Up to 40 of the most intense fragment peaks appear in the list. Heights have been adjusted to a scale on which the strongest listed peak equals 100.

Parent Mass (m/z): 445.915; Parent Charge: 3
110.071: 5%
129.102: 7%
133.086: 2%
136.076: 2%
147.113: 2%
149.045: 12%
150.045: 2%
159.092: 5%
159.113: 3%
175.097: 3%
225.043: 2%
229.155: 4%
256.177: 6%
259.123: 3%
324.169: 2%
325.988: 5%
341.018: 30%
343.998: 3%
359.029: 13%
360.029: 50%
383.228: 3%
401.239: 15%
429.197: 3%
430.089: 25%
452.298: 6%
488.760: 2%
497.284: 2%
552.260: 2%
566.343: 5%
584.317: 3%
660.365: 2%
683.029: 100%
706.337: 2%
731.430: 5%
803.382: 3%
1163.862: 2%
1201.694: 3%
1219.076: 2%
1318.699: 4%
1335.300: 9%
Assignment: RVPVNWSHVNK
Confidence in the match: 0.90
Next best: -
Mods: none
Calculated monoisotopic mass: 1334.7208 Da
Matched intensity: 12%
Bond coverage: 7 of 10
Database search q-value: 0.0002
Species: Homo sapiens
Neutral mass: 1334.723 Da
Order taken from the database: R1-V2, P3-V4, V9-N10
Peak identities:
110.071: 5% "immonium H"
129.102: 7% "y1-H2O+"
133.086: 2% "unknown"
136.076: 2% "unknown"
147.113: 2% "y1+"
149.045: 12% "unknown"
150.045: 2% "unknown"
159.092: 5% "immonium W"
159.113: 3% "unknown"
175.097: 3% "unknown"
225.043: 2% "unknown"
229.155: 4% "unknown"
256.177: 6% "b2+"
259.123: 3% "unknown"
324.169: 2% "unknown"
325.988: 5% "unknown"
341.018: 30% "unknown"
343.998: 3% "unknown"
359.029: 13% "unknown"
360.029: 50% "unknown"
383.228: 3% "unknown"
401.239: 15% "unknown"
429.197: 3% "unknown"
430.089: 25% "unknown"
452.298: 6% "b4+"
488.760: 2% "b8++"
497.284: 2% "y4+"
552.260: 2% "unknown"
566.343: 5% "b5+"
584.317: 3% "y5+"
660.365: 2% "unknown"
683.029: 100% "unknown"
706.337: 2% "unknown"
731.430: 5% "unknown"
803.382: 3% "unknown"
1163.862: 2% "unknown"
1201.694: 3% "unknown"
1219.076: 2% "unknown"
1318.699: 4% "unknown"
1335.300: 9% "unknown"

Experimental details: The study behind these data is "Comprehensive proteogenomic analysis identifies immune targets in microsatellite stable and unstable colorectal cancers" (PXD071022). The sample was prepared from Homo sapiens. HLA class I immunopeptidomics of primary colorectal tumours was combined with matched RNA-seq. The aim was to find tumour-associated and aberrantly expressed tumour-specific antigens, and to test whether microsatellite-stable tumours are antigen poor compared with microsatellite-unstable ones. Each tumour gave one immunoprecipitation, injected twice. No enzymatic digestion preceded the measurement of these peptides. The peptides were measured on Orbitrap Ascend.